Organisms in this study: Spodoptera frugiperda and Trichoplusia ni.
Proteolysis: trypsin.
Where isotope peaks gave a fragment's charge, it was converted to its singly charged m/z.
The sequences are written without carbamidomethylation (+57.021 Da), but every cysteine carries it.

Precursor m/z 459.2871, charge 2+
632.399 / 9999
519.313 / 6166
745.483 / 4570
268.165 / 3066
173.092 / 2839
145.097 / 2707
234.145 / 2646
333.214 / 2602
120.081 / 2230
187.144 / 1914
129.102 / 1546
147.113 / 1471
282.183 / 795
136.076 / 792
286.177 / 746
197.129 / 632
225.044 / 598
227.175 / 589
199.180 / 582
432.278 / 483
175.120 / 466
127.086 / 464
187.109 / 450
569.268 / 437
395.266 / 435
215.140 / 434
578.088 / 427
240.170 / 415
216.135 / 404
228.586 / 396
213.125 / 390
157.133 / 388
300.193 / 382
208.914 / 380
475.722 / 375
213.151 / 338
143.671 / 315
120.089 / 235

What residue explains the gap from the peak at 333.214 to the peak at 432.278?
The residue mass of valine (V) is 99.068, which matches the gap of 99.064.

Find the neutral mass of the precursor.
In daltons, 916.560, from (m/z − 1.00728) × 2.

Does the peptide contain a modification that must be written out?
None to report.

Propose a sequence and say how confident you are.
ATILSVVSK (0.99)

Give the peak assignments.
129.102 -> y1-H2O, 145.097 -> a2, 147.113 -> y1, 173.092 -> b2, 187.109 -> int(SV), 187.144 -> int(TI-CO), 197.129 -> int(TI-H2O), 199.180 -> int(IL-CO), 215.140 -> int(TI), 216.135 -> y2-H2O, 227.175 -> int(IL), 234.145 -> y2, 268.165 -> b3-H2O, 282.183 -> int(LSV-H2O), 286.177 -> b3, 300.193 -> int(LSV), 333.214 -> y3, 432.278 -> y4, 519.313 -> y5, 632.399 -> y6, 745.483 -> y7

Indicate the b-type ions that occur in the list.
b2 and b3.

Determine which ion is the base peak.
m/z 632.399 is identified as y6, representing the last 6 residues (LSVVSK), charge 1+.